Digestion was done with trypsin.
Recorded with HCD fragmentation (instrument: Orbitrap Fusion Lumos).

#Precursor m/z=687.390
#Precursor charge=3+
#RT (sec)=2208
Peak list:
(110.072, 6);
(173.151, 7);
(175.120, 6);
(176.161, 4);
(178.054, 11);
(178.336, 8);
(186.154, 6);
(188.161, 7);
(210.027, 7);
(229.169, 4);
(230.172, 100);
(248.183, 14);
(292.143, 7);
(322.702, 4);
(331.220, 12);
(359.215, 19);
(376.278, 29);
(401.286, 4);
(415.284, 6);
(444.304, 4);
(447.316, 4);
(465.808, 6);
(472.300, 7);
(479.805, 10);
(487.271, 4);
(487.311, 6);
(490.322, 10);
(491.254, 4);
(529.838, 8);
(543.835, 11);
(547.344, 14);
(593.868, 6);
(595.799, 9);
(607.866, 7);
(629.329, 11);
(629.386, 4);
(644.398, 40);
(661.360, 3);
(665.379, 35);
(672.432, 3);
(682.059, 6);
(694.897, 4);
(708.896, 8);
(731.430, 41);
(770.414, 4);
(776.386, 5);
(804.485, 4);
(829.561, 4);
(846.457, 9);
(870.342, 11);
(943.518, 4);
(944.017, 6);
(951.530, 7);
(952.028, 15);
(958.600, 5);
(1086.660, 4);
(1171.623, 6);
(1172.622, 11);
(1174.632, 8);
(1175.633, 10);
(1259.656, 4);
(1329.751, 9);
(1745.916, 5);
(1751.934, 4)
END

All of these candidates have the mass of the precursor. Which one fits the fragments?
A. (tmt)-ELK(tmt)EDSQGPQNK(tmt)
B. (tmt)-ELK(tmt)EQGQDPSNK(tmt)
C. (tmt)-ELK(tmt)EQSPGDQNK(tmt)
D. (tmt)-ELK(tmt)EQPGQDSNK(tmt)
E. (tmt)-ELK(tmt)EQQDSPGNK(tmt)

Which one? E, (tmt)-ELK(tmt)EQQDSPGNK(tmt). Count the b and y ions that match: 8 for A, 10 for B, 10 for C, 10 for D and 19 for E.

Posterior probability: 0.99
Matched peaks: 230.172 tag ion | 322.702 y4++ | 331.220 a1 | 359.215 b1 | 376.278 y1 | 415.284 b3++ | 444.304 a2 | 472.300 b2 | 479.805 b4++ | 487.311 internal-K(tmt)E | 490.322 y2 | 543.835 b5++ | 547.344 y3 | 607.866 b6++ | 644.398 y4 | 665.379 b7++ | 708.896 b8++ | 731.430 y5 | 829.561 b3 | 846.457 y6 | 958.600 b4 | 1086.660 b5 | 1329.751 b7